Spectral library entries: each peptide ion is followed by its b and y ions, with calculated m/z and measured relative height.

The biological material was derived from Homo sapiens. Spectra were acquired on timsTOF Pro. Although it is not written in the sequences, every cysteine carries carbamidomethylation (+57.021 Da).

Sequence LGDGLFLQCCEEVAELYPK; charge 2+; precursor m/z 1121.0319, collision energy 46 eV
244.166 <43%> (y_2)
286.140 <58%> (b_3)
343.161 <66%> (b_4)
407.229 <84%> (y_3)
456.245 <55%> (b_5)
520.313 <100%> (y_4)
603.314 <48%> (b_6)
649.356 <68%> (y_5)
716.398 <59%> (b_7)
720.393 <48%> (y_6)
819.461 <58%> (y_7)
844.456 <67%> (b_8)
948.504 <74%> (y_8)
1004.487 <32%> (b_9)
1077.546 <24%> (y_9)
1237.577 <78%> (y_10)
1293.560 <66%> (b_11)
1397.608 <56%> (y_11)
1525.666 <48%> (y_12)
1638.750 <14%> (y_13)

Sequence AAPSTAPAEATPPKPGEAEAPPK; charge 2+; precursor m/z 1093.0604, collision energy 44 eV
341.218 <53%> (y_3)
412.255 <100%> (y_4)
428.214 <13%> (b_5)
499.251 <64%> (b_6)
612.335 <12%> (y_6)
667.341 <12%> (b_8)
796.384 <30%> (b_9)
867.421 <36%> (b_10)
895.452 <27%> (y_9)
968.468 <30%> (b_11)
1217.652 <13%> (y_12)
1318.700 <27%> (y_13)

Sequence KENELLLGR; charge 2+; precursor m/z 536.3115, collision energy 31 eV
232.140 <37%> (y_2)
345.224 <72%> (y_3)
458.309 <100%> (y_4)
614.314 <10%> (b_5)
700.435 <40%> (y_6)
727.398 <20%> (b_6)
840.483 <24%> (b_7)

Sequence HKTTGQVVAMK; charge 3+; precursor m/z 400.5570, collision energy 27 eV
266.161 <49%> (b_2)
278.153 <67%> (y_2)
327.172 <57%> (b_6^2+)
349.190 <58%> (y_3)
367.209 <55%> (b_3)
448.259 <100%> (y_4)
525.278 <53%> (b_5)
547.327 <26%> (y_5)
653.337 <45%> (b_6)
732.407 <58%> (y_7)
752.405 <13%> (b_7)